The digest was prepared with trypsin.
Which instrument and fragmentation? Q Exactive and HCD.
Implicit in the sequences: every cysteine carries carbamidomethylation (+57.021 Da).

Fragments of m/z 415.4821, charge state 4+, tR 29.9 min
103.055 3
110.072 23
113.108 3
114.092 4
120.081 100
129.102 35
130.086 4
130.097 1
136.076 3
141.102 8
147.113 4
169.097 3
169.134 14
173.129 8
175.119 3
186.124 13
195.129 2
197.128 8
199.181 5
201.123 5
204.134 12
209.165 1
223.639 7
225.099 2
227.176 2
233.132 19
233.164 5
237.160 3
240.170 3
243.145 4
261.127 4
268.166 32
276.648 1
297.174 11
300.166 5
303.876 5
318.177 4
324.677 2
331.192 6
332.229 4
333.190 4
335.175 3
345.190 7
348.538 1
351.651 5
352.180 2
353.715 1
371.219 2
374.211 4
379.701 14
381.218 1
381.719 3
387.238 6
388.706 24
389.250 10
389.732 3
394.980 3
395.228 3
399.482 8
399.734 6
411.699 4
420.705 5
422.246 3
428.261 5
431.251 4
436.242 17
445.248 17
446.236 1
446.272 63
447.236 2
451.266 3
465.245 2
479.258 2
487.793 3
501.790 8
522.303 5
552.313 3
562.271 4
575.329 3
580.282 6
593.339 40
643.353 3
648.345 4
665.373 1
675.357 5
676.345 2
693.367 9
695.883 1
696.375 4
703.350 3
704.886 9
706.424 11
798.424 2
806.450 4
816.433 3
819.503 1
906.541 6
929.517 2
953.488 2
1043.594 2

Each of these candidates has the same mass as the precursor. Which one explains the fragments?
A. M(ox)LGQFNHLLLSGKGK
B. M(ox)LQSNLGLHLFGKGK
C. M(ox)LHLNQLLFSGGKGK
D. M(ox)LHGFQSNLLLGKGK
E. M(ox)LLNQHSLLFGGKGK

Which one? E, M(ox)LLNQHSLLFGGKGK.

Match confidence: 99%
Peak labels:
110.07 → immonium H
120.08 → immonium F
129.10 → y1-H2O
130.09 → y1-NH3
147.11 → y1
173.13 → internal-SL-CO
186.12 → y2-H2O
195.13 → y4^2+
197.13 → b2-CH4SO
199.18 → internal-LL-CO
201.12 → internal-SL
204.13 → y2
223.64 → y5^2+
225.10 → internal-HS
227.18 → internal-LL
233.13 → a2
243.15 → internal-GGK
261.13 → b2
297.17 → y6^2+
300.17 → internal-GGKG
332.23 → y3
348.54 → y10^3+
353.72 → y7^2+
374.21 → b3
389.25 → y4
399.48 → parent-CH4SO^4+
399.73 → parent-CH4SO^4+ isotope
411.70 → b7-H2O^2+
420.71 → b7^2+
446.27 → y5
451.27 → internal-HSLL
522.30 → y10^2+
552.31 → b5-CH4SO
593.34 → y6
643.35 → y12^2+
706.42 → y7
819.50 → y8
906.54 → y9
953.49 → b8
1043.59 → y10